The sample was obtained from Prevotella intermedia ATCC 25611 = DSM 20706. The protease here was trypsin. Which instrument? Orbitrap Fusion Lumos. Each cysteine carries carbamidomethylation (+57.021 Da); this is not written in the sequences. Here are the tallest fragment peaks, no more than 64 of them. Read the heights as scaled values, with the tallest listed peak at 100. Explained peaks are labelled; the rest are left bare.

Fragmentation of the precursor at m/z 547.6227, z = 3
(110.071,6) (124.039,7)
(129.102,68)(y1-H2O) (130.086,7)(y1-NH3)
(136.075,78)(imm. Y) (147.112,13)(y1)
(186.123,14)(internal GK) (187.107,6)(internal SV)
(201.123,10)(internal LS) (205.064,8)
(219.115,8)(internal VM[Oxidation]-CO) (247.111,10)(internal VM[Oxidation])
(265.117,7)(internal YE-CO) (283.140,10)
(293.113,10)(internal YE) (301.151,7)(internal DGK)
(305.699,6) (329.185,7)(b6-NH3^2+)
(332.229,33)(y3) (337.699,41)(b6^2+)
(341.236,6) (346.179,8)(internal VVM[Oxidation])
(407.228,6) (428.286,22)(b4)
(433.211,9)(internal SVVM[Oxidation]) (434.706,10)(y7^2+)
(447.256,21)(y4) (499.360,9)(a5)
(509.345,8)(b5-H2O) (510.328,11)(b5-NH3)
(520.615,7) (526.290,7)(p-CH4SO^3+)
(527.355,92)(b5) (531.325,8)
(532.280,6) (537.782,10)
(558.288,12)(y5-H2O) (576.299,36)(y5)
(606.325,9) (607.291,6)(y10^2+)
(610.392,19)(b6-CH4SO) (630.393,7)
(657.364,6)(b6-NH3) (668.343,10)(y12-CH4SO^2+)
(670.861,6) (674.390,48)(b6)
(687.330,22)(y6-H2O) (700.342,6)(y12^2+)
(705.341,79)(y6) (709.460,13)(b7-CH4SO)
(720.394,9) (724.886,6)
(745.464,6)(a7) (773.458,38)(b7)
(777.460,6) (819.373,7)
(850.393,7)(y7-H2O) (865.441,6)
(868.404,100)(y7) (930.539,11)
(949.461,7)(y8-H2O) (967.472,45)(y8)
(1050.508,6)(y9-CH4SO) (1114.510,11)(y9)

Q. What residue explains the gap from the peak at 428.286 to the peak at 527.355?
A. Gap 99.069: valine (V), residue mass 99.068.

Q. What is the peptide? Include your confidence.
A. KLSVVM[Oxidation]VYEEDGKK, confident